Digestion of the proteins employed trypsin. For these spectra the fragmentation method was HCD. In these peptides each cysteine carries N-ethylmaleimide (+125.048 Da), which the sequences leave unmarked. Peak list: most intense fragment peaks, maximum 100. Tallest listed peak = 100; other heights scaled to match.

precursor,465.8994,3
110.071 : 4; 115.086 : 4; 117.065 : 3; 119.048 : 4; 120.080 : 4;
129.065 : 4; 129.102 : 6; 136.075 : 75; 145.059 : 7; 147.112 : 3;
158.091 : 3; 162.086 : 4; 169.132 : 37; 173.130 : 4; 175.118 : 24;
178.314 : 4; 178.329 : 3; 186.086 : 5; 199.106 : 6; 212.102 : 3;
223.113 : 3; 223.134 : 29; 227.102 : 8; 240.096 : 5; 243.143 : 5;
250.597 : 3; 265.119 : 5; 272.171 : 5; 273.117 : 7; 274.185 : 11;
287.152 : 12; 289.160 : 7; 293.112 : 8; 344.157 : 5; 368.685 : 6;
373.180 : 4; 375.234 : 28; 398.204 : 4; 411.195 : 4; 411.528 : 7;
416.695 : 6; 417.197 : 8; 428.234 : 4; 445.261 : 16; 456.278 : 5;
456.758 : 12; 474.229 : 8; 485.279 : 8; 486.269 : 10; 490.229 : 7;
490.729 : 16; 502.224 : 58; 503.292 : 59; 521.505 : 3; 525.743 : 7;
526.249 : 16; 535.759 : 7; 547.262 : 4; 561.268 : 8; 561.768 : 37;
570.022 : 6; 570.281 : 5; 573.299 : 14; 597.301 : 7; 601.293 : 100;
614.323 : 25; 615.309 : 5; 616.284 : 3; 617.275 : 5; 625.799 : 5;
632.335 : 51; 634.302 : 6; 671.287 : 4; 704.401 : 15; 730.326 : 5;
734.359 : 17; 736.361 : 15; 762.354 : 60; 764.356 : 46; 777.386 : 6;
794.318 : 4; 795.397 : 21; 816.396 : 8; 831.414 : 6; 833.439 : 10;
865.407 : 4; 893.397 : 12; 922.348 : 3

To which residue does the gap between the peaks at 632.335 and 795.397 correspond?
The two peaks differ by 163.062; this matches tyrosine (Y), residue mass 163.063.

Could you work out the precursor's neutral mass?
From (m/z − 1.00728) × 3 we get 1394.676 Da.

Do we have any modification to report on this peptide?
None.

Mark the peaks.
[(601.293, "b5"), (136.075, "imm(Y)"), (503.292, "y4"), (502.224, "b4"), (632.335, "y5"), (764.356, "b6"), (375.234, "y3"), (614.323, "y5-H2O"), (175.118, "y1"), (795.397, "y6"), (736.361, "a6"), (573.299, "a5"), (893.397, "b7"), (274.185, "y2"), (486.269, "y4-NH3"), (293.112, "internal YE"), (485.279, "y4-H2O"), (474.229, "a4"), (777.386, "y6-H2O"), (615.309, "y5-NH3"), (243.143, "y4-H2O++"), (265.119, "internal YE-CO"), (398.204, "y6++"), (373.180, "b3"), (865.407, "a7"), (158.091, "y1-NH3")]

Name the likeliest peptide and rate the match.
SREEVYEQTVR, 0.99